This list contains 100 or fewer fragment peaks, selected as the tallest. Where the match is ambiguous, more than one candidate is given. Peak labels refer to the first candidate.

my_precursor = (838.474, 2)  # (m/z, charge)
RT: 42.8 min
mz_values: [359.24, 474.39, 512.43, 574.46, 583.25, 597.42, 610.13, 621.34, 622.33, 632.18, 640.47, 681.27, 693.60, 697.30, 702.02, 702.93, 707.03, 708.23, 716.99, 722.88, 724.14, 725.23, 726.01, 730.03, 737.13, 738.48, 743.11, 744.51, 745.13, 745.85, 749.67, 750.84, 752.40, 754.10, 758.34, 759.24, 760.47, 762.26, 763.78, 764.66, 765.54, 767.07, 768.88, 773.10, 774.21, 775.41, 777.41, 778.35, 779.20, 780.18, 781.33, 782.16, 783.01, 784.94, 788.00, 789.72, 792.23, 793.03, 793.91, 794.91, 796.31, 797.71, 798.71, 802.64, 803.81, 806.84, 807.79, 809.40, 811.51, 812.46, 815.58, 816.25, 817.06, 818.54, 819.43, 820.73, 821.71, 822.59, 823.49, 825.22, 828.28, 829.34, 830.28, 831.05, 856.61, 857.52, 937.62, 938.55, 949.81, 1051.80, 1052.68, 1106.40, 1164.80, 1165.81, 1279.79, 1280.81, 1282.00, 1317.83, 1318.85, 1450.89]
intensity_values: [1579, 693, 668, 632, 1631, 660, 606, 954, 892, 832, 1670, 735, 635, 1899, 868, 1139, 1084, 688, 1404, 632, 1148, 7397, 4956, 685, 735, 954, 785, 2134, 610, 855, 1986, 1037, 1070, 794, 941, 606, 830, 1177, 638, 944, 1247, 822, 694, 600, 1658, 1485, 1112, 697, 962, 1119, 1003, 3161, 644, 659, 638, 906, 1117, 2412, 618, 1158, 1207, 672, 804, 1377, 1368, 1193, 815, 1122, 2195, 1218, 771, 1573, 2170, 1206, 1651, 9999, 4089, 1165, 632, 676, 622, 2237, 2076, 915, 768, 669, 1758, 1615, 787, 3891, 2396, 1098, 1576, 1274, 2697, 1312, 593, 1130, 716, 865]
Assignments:
| m/z | ion |
|---|---|
| 359.24 | y3 +LAR |
| 474.39 | y4 +D |
| 621.34 | y5 +F |
| 749.67 | y6 +K |
| 937.62 | y8 +TS |
| 1051.80 | y9 +N |
| 1164.80 | y10 +I |
| 1279.79 | y11 +D |
| 640.47 | y11++ |
| 725.23 | y13++ +GI |
| 782.16 | y14++ +I |
| 512.43 | b5 |
| 1317.83 | b12 |
| 818.54 | y7-H2O |
| 597.42 | a6 |
| 750.84 | y6 isotope |
| 1052.68 | y9 isotope |
| 1165.81 | y10 isotope |
| 1280.81 | y11 isotope |
| 1318.85 | b12 isotope |
Candidates, best first: {"IIGIDINTSKFDLAR": "almost certain"}
Mods: none; Molecular formula: C75H126N20O23; Calculated mass: 1674.9305 Da; Share of listed intensity explained: 27%; Measured neutral mass: 1674.933 Da

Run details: Enzymatic digestion was performed using trypsin. The spectra come from LTQ Orbitrap Elite, and fragmentation was by CID. Fragment tolerance: 0.5 m/z.